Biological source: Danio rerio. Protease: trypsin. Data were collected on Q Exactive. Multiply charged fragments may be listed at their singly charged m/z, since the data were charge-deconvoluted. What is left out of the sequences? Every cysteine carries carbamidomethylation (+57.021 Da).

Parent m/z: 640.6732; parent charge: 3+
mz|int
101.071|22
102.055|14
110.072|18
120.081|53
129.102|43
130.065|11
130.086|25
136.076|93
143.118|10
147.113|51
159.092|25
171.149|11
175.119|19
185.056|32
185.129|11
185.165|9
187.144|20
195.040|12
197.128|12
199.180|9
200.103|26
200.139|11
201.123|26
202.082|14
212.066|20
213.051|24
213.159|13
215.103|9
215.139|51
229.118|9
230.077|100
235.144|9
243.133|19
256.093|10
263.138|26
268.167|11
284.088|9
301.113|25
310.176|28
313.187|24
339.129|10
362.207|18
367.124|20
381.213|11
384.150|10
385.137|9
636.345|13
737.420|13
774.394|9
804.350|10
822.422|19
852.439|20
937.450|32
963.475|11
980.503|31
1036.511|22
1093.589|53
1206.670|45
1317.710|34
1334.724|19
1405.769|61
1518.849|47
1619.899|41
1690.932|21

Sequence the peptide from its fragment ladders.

The 3+ precursor ion, m/z 640.6732, has neutral mass 1918.998 Da.

y fragments, read from the C-terminus, starting with one water and one proton (19.018):
y1 147.113: +128.095 = K
y2 310.176: +163.063 = Y
y3 381.213: +71.037 = A
y 737.420: +356.207 = a stretch of undetermined residues
y 852.439: +115.019 = D
y 980.503: +128.064 = Q
y 1093.589: +113.086 = L/I
y 1206.670: +113.081 = L/I
y 1334.724: +128.054 = Q
y 1405.769: +71.045 = A
y 1518.849: +113.080 = L/I
y 1619.899: +101.050 = T
y 1690.932: +71.033 = A
From: last y ion; to: whole peptide (MH+); difference: 229.07 = a gap, perhaps D + N

b series, reading in from the N-terminus, initial value a proton (1.007):
b2 230.077: +229.070 = a gap, perhaps D + N
b3 301.113: +71.036 = A

Putting the steps together: [gap 229.070]ATLAQLLQD[gap 356.207]AYK. This is not a full sequence. Each L may be isoleucine.

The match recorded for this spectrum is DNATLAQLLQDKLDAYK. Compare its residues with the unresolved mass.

229.070: DN, 229.070 by calculation
356.207: KLD, 356.206 by calculation
The whole peptide comes to 1919.000 Da, against 1918.998 measured.

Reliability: 99%
Assignments: 147.11 = y1 | 310.18 = y2 | 381.21 = y3 | 737.42 = y6 | 852.44 = y7 | 980.50 = y8 | 1093.59 = y9 | 1206.67 = y10 | 1334.72 = y11 | 1405.77 = y12 | 1518.85 = y13 | 1619.90 = y14 | 1690.93 = y15 | 230.08 = b2 | 301.11 = b3 | 129.10 = y1-H2O | 130.09 = y1-NH3 | 963.48 = y8-NH3 | 1317.71 = y11-NH3 | 212.07 = b2-H2O | 213.05 = b2-NH3 | 284.09 = b3-NH3 | 384.15 = b4-H2O | 385.14 = b4-NH3 | 202.08 = a2 | 185.13 = LA internal | 187.14 = TL-CO internal | 197.13 = TL-H2O internal | 200.10 = AQ internal | 201.12 = LD-CO internal | 215.14 = TL internal | 229.12 = LD internal | 313.19 = LAQ internal | 101.07 = imm(Q) | 136.08 = imm(Y)